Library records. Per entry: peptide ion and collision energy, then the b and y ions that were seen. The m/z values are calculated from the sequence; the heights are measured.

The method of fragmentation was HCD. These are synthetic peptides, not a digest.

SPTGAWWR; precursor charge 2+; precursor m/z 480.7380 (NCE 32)
[175.119,16] (y_1)
[185.092,32] (b_2)
[286.140,5] (b_3)
[343.161,2] (b_4)
[361.198,14] (y_2)
[388.696,2] (y_6^2)
[414.198,2] (b_5)
[437.222,38] (y_7^2)
[547.278,34] (y_3)
[618.315,22] (y_4)
[675.336,94] (y_5)
[776.384,100] (y_6)
[786.357,12] (b_7)
[873.437,5] (y_7)

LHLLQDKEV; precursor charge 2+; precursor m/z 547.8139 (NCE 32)
[118.086,4] (y_1)
[247.129,2] (y_2)
[251.150,100] (b_2)
[364.234,42] (b_3)
[375.224,6] (y_3)
[477.318,11] (b_4)
[489.274,12] (b_8^2)
[490.251,9] (y_4)
[491.272,24] (y_8^2)
[605.377,8] (b_5)
[618.309,7] (y_5)
[720.404,14] (b_6)
[731.393,18] (y_6)
[844.477,28] (y_7)
[848.499,6] (b_7)
[977.541,2] (b_8)
[981.536,3] (y_8)

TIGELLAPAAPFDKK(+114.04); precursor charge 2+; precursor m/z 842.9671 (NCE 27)
[215.139,5] (b_2)
[261.156,4] (y_1)
[272.160,2] (b_3)
[389.251,7] (y_2)
[401.203,8] (b_4)
[494.267,2] (y_8^2)
[504.278,3] (y_3)
[514.287,6] (b_5)
[586.327,1] (y_10^2)
[627.371,5] (b_6)
[642.869,1] (y_11^2)
[698.408,8] (b_7)
[735.901,2] (y_13^2)
[748.399,23] (y_5)
[819.436,9] (y_6)
[866.498,2] (b_9)
[890.473,3] (y_7)
[937.535,2] (b_10)
[987.526,100] (y_8)
[1058.563,39] (y_9)
[1171.647,16] (y_10)
[1284.731,5] (y_11)
[1470.795,4] (y_13)

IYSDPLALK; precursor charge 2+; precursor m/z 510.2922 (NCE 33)
[147.113,8] (y_1)
[260.197,10] (y_2)
[271.189,1] (y_5^2)
[277.155,15] (b_2)
[331.234,19] (y_3)
[364.187,1] (b_3)
[444.318,3] (y_4)
[453.750,1] (y_8^2)
[479.214,1] (b_4)
[541.371,100] (y_5)
[576.266,3] (b_5)
[656.398,9] (y_6)
[743.430,91] (y_7)
[760.388,8] (b_7)
[906.493,57] (y_8)

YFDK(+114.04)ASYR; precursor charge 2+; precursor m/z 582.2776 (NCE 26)
[175.119,17] (y_1)
[311.139,22] (b_2)
[338.182,10] (y_2)
[425.214,21] (y_3)
[427.212,16] (y_6^2)
[496.251,34] (y_4)
[500.746,28] (y_7^2)
[738.389,19] (y_5)
[853.416,100] (y_6)
[1000.485,22] (y_7)

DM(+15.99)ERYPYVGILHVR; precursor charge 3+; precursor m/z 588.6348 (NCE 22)
[175.119,6] (y_1)
[206.127,5] (y_3^2)
[262.669,12] (y_4^2)
[263.070,3] (b_2)
[274.187,7] (y_2)
[319.211,6] (y_5^2)
[347.722,31] (y_6^2)
[356.142,3] (b_5^2)
[397.256,26] (y_7^2)
[404.668,14] (b_6^2)
[411.246,31] (y_3)
[486.200,38] (b_7^2)
[524.330,44] (y_4)
[527.314,5] (y_9^2)
[535.734,36] (b_8^2)
[564.245,35] (b_9^2)
[620.787,19] (b_10^2)
[637.414,11] (y_5)
[677.329,7] (b_11^2)
[694.436,100] (y_6)
[711.277,14] (b_5)
[745.858,8] (b_12^2)
[751.417,7] (y_12^2)
[793.504,23] (y_7)
[795.393,6] (b_13^2)
[971.393,36] (b_7)
[1070.461,10] (b_8)
[1127.483,17] (b_9)
[1240.567,6] (b_10)

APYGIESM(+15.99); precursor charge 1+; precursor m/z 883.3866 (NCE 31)
[166.053,21] (y_1)
[169.097,30] (b_2)
[253.085,52] (y_2)
[332.160,22] (b_3)
[382.128,12] (y_3)
[389.182,100] (b_4)
[495.212,8] (y_4)
[502.266,68] (b_5)
[552.233,13] (y_5)
[631.309,51] (b_6)
[715.297,8] (y_6)
[718.341,13] (b_7)
[812.349,28] (y_7)

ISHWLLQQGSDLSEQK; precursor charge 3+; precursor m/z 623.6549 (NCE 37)
[147.113,21] (y_1)
[201.123,64] (b_2)
[275.171,32] (y_2)
[319.176,3] (b_5^2)
[338.182,62] (b_3)
[375.719,2] (b_6^2)
[404.214,16] (y_3)
[432.209,1] (y_8^2)
[439.748,5] (b_7^2)
[491.246,60] (y_4)
[524.262,92] (b_4)
[575.804,2] (b_10^2)
[604.330,41] (y_5)
[633.317,2] (b_11^2)
[637.346,100] (b_5)
[719.357,24] (y_6)
[750.430,31] (b_6)
[766.391,6] (y_13^2)
[806.389,23] (y_7)
[863.411,55] (y_8)
[878.488,9] (b_7)
[991.469,7] (y_9)
[1006.547,2] (b_8)
[1150.600,13] (b_10)

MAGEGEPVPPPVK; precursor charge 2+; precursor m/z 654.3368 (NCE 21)
[147.113,4] (y_1)
[203.085,20] (b_2)
[260.106,6] (b_3)
[343.234,5] (y_3)
[367.234,3] (y_7^2)
[389.149,23] (b_4)
[440.287,10] (y_4)
[446.170,4] (b_5)
[537.340,77] (y_5)
[553.298,14] (y_11^2)
[575.213,49] (b_6)
[588.817,10] (y_12^2)
[636.408,2] (y_6)
[672.266,1] (b_7)
[733.461,100] (y_7)
[771.334,48] (b_8)
[862.503,7] (y_8)
[868.387,7] (b_9)
[919.525,36] (y_9)
[965.440,2] (b_10)
[1048.567,4] (y_10)
[1105.589,26] (y_11)
[1161.561,3] (b_12)
[1176.626,6] (y_12)